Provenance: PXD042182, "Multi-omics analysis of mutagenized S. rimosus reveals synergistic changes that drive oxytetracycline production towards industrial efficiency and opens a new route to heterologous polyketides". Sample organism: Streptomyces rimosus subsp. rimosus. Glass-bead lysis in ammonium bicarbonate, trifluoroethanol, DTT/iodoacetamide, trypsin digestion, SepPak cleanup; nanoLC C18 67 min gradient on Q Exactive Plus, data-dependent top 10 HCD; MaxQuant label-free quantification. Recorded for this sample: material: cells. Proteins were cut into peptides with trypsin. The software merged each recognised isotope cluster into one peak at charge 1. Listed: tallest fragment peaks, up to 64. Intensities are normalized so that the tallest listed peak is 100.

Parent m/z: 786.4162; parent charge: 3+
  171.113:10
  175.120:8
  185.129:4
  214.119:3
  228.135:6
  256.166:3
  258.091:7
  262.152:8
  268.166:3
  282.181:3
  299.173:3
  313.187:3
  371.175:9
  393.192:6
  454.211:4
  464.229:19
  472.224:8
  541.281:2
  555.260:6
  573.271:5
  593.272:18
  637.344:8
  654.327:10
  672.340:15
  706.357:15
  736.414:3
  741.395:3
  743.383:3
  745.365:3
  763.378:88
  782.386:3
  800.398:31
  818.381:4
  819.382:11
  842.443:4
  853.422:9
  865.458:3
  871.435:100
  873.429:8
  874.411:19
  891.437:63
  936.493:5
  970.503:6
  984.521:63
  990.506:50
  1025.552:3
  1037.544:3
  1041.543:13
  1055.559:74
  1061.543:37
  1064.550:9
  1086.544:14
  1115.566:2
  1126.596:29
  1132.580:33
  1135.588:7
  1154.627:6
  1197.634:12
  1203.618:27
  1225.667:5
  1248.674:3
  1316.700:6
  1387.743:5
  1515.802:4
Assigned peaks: 175.120 [y1 +R], 262.152 [y2 +S], 393.192 [y3 +M], 464.229 [y4 +A], 593.272 [y5 +E], 706.357 [y6 +I], 763.378 [y7 +G], 891.437 [y8 +Q], 990.506 [y9 +V], 1061.543 [y10 +A], 1132.580 [y11 +A], 1203.618 [y12 +A], 1316.700 [y13 +L], 1387.743 [y14 +A], 1515.802 [y15 +Q], 171.113 [b2 +AV], 268.166 [b3 +P], 541.281 [b5 +C[Carbamidomethyl]L], 743.383 [b7 +TT], 842.443 [b8 +V], 970.503 [b9 +Q], 1041.543 [b10 +A], 1154.627 [b11 +L], 1225.667 [b12 +A], 745.365 [y7-H2O], 873.429 [y8-H2O], 874.411 [y8-NH3], 185.129 [AL internal], 214.119 [AAA internal], 228.135 [VQ internal], 256.166 [ALA internal], 258.091 [PC[Carbamidomethyl] internal], 299.173 [VQA internal], 313.187 [QAL internal], 371.175 [PC[Carbamidomethyl]L internal], 472.224 [PC[Carbamidomethyl]LT internal], 573.271 [PC[Carbamidomethyl]LTT internal], 672.340 [PC[Carbamidomethyl]LTTV internal]
Best candidate: AVPC[Carbamidomethyl]LTTVQALAAAVQGIEAMSR (confidence 0.99)
Modified residues: carbamidomethylation on C4; Monoisotopic mass: 2356.2243 Da; Precursor error: +1.1 ppm; Matched intensity: 56%; Bonds covered: 19 of 22